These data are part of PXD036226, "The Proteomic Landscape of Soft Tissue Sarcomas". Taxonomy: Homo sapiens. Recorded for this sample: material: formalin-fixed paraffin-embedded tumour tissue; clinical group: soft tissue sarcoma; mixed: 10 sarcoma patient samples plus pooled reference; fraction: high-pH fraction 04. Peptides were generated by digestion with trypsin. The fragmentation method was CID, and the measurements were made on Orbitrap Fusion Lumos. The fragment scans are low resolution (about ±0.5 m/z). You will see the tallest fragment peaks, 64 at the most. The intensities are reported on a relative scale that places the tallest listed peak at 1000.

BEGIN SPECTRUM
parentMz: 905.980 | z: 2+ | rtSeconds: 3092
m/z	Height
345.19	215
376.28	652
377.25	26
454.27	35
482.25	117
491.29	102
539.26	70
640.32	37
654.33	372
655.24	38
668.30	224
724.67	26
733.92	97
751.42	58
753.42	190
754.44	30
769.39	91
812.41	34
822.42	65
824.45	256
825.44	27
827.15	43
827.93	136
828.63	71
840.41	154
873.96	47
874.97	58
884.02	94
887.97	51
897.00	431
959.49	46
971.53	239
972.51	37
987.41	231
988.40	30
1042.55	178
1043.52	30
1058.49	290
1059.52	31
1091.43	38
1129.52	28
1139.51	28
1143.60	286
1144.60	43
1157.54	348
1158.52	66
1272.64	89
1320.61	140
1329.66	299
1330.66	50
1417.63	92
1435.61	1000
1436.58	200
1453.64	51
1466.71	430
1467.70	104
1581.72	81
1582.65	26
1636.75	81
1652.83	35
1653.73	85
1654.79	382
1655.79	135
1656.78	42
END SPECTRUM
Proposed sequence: (tmt)-DHGETAFAVYDK(tmt)
Match probability: 99%
Chemical formula: C76[13C]8H125N17[15N]2O25; Theoretical neutral mass: 1809.9303 Da; Share of listed intensity explained: 84%; Cleavages seen: 11 of 11; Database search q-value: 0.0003; Organism: Homo sapiens; Observed mass: 1809.945 Da; Residues whose order the peaks leave open: none
Labelled peaks: 345.19 = b1+; 376.28 = y1+; 377.25 = y1+ isotope; 454.27 = a2+; 482.25 = b2+; 491.29 = y2+; 539.26 = b3+; 640.32 = a4+; 654.33 = y3+; 655.24 = y3+ isotope; 668.30 = b4+; 733.92 = y11++; 751.42 = b5-H2O+; 753.42 = y4+; 754.44 = y4+ isotope; 769.39 = b5+; 812.41 = a6+; 822.42 = b6-H2O+; 824.45 = y5+; 825.44 = y5+ isotope; 840.41 = b6+; 897.00 = p-H2O++; 959.49 = a7+; 971.53 = y6+; 972.51 = y6+ isotope; 987.41 = b7+; 988.40 = b7+ isotope; 1042.55 = y7+; 1043.52 = y7+ isotope; 1058.49 = b8+; 1059.52 = b8+ isotope; 1129.52 = a9+; 1139.51 = b9-H2O+; 1143.60 = y8+; 1144.60 = y8+ isotope; 1157.54 = b9+; 1158.52 = b9+ isotope; 1272.64 = y9+; 1320.61 = b10+; 1329.66 = y10+; 1330.66 = y10+ isotope; 1417.63 = b11-H2O+; 1435.61 = b11+; 1436.58 = b11+ isotope; 1466.71 = y11+; 1467.70 = y11+ isotope